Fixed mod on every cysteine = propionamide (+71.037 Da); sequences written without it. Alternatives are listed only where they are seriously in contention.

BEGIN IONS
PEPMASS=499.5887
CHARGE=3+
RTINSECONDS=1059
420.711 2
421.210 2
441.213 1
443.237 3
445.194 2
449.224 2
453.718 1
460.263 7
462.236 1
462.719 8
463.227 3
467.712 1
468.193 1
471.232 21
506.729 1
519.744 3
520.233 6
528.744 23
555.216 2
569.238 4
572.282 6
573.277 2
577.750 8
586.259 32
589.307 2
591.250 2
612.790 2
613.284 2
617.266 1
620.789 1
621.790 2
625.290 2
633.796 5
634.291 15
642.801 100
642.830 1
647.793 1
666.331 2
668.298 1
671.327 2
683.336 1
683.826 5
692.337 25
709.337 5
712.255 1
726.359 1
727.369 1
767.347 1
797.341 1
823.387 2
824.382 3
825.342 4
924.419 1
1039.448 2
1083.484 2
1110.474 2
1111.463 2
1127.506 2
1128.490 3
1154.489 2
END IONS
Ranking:
1) LVLDDTNHERER | almost certain, 99%
Monoisotopic mass: 1495.7379 Da
Error: +4.2 ppm
Intensity explained: 82%
From protein: 2',3'-cyclic-nucleotide 3'-phosphodiesterase (CNP, P09543)
Location: 119-130
Peaks accounted for: 642.801 -> y10 2+, 586.259 -> y9 2+, 692.337 -> y11 2+, 528.744 -> y8 2+, 471.232 -> y7 2+, 634.291 -> y10-NH3 2+, 577.750 -> y9-NH3 2+, 462.719 -> y7-NH3 2+, 460.263 -> y3, 572.282 -> y4-NH3, 520.233 -> y8-NH3 2+, 633.796 -> y10-H2O 2+, 709.337 -> y5-NH3, 683.826 -> y11-NH3 2+, 443.237 -> y3-NH3, 519.744 -> y8-H2O 2+, 445.194 -> LDDT internal, 1039.448 -> y8-NH3, 1154.489 -> y9-NH3, 589.307 -> y4, 823.387 -> y6-NH3, 421.210 -> y6 2+ isotope, 420.711 -> y6 2+, 683.336 -> y11-H2O 2+, 726.359 -> y5

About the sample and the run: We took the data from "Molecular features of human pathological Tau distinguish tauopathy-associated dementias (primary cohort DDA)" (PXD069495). The sample comes from Homo sapiens. Recorded for this sample: material: cerebral cortex; clinical group: Alzheimer disease; extract: sarkosyl-insoluble fraction. Protein cleavage by trypsin. Run on timsTOF Pro.